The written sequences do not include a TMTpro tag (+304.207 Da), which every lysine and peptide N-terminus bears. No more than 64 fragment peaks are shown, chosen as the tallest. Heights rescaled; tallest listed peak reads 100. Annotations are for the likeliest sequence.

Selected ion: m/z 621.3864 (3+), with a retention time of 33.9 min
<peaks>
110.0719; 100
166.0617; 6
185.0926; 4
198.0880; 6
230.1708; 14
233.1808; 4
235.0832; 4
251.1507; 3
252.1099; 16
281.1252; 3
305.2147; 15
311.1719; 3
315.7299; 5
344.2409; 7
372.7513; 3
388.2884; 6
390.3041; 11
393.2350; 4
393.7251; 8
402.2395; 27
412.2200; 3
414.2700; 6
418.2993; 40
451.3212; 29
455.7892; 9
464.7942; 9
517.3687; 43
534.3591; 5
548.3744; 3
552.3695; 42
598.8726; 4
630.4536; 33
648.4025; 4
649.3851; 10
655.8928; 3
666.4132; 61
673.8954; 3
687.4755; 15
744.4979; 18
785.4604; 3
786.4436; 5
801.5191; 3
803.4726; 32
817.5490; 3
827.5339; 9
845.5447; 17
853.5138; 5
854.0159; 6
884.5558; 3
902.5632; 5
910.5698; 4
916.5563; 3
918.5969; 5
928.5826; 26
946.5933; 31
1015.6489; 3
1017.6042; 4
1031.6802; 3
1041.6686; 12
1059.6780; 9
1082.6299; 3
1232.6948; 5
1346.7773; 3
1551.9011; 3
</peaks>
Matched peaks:
* 451.32 = y1
* 552.37 = y2
* 666.41 = y3
* 803.47 = y4
* 402.24 = y4++
* 916.56 = y5
* 1017.60 = y6
* 1232.69 = y9
* 418.30 = b1
* 517.37 = b2
* 630.45 = b3
* 687.48 = b4
* 744.50 = b5
* 845.54 = b6
* 946.59 = b7
* 1059.68 = b8
* 598.87 = b9++
* 655.89 = b10++
* 534.36 = y2-H2O
* 648.40 = y3-H2O
* 649.39 = y3-NH3
* 785.46 = y4-H2O
* 786.44 = y4-NH3
* 393.24 = y4-H2O++
* 393.73 = y4-NH3++
* 827.53 = b6-H2O
* 928.58 = b7-H2O
* 1041.67 = b8-H2O
* 390.30 = a1
* 817.55 = a6
* 918.60 = a7
* 1031.68 = a8
* 251.15 = int(IH)
* 252.11 = int(HN)
* 110.07 = imm(H)
* 305.21 = intact tag
Sequences that fit:
* IVLGGTTIHNTK (confidence 0.99)
Modifications: only the fixed ones | Precursor mass error: +4.9 ppm | Explained intensity: 83% | Order not fixed by the main ion series: none

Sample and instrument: The sample material stems from Mus musculus. Sample details: run type: fraction series; material: white adipose tissue; fraction: basic pH reverse phase fraction 40. Enzymatic digestion was performed using trypsin. Fragmentation: HCD; instrument: Q Exactive HF.